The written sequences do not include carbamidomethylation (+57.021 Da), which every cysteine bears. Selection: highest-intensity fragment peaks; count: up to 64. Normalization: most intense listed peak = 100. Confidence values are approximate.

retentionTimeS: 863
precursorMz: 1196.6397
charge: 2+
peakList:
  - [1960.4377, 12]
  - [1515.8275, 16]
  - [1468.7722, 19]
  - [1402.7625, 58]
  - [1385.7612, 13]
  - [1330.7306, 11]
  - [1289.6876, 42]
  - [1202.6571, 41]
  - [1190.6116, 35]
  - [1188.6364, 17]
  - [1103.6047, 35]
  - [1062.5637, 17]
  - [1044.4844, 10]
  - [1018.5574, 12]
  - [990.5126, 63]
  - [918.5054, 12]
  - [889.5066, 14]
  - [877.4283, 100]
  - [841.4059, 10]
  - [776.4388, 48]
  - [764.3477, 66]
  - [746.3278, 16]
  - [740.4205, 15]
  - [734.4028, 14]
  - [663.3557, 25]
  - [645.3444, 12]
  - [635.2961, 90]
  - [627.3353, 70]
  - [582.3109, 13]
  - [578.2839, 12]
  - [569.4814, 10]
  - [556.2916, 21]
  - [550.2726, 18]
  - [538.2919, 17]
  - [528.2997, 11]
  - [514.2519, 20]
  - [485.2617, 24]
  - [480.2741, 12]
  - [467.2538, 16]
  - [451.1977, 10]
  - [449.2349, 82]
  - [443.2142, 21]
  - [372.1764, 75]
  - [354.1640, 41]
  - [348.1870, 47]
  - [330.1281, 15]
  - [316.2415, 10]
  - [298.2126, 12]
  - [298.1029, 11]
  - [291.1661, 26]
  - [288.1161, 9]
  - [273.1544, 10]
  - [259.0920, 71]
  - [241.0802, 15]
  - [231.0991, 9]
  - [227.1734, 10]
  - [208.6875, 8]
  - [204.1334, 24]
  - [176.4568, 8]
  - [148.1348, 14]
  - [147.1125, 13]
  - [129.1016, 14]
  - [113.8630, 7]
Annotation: 129.1016: y1-H2O | 147.1125: y1 | 204.1334: y2 | 227.1734: internal-LL | 231.0991: a2 | 241.0802: b2-H2O | 259.0920: b2 | 273.1544: y3-H2O | 291.1661: y3 | 298.2126: internal-LLA | 348.1870: y4 | 354.1640: b3-H2O | 372.1764: b3 | 449.2349: y5 | 467.2538: b4-H2O | 485.2617: b4 | 528.2997: a5 | 538.2919: b5-H2O | 556.2916: b5 | 578.2839: y6 | 627.3353: b6 | 635.2961: y7 | 645.3444: b12^2+ | 734.4028: y14^2+ | 740.4205: b7 | 746.3278: y8-H2O | 764.3477: y8 | 877.4283: y9 | 990.5126: y10 | 1062.5637: b10 | 1103.6047: y11 | 1190.6116: b11 | 1202.6571: y12 | 1289.6876: b12 | 1330.7306: y13 | 1385.7612: b13-NH3 | 1402.7625: b13 | 1515.8275: b14
Proposed sequence: EELLAAIANHQVLIIEGETGSGK, probability 99%
Mods: none
Chemical formula: C104H174N28O36
Calculated monoisotopic mass: 2391.2646 Da
Error: +0.1 ppm
Matched intensity: 78%
Order not shown by the fragments: A8-N9

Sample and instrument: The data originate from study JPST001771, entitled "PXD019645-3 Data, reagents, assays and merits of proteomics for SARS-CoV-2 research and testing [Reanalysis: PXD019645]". The sample: material: cells. The protein sample was treated with trypsin for digestion. Instrument = Orbitrap Fusion Lumos.